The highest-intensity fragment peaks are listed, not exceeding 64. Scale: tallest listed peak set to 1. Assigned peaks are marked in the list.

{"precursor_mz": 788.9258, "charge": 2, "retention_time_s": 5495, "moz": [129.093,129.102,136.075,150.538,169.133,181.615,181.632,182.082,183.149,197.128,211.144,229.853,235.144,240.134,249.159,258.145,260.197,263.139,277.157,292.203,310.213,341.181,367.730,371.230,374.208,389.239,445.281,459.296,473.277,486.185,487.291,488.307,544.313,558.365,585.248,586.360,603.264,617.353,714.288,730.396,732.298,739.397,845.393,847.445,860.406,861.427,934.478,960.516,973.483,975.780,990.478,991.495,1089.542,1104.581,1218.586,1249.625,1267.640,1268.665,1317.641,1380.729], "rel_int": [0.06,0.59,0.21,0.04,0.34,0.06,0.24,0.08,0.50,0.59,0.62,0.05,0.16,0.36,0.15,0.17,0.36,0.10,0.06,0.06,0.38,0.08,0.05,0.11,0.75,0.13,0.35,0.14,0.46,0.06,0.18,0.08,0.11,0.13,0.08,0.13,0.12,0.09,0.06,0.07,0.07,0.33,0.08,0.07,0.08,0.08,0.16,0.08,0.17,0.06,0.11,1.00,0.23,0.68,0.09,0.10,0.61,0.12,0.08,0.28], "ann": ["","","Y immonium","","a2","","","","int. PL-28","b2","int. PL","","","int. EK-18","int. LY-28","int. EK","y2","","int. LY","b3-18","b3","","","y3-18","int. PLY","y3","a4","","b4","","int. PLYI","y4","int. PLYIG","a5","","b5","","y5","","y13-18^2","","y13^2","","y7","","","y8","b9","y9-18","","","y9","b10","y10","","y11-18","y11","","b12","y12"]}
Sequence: VPLYIGSTEEVEKL (confidence 99%)
Modified residues: none
Explained intensity: 79%
Bonds covered: 11 of 13
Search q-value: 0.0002
Observed mass: 1575.837 Da

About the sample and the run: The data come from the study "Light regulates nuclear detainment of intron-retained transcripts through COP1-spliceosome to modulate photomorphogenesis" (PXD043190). Source organism: Arabidopsis thaliana. Recorded for this sample: genotype: DCS2 overexpression (YFP tag); treatment: immunoprecipitation bait DCS2 (YFP tag). Digest: trypsin. The instrument in this experiment was Orbitrap Fusion; ions were fragmented by HCD.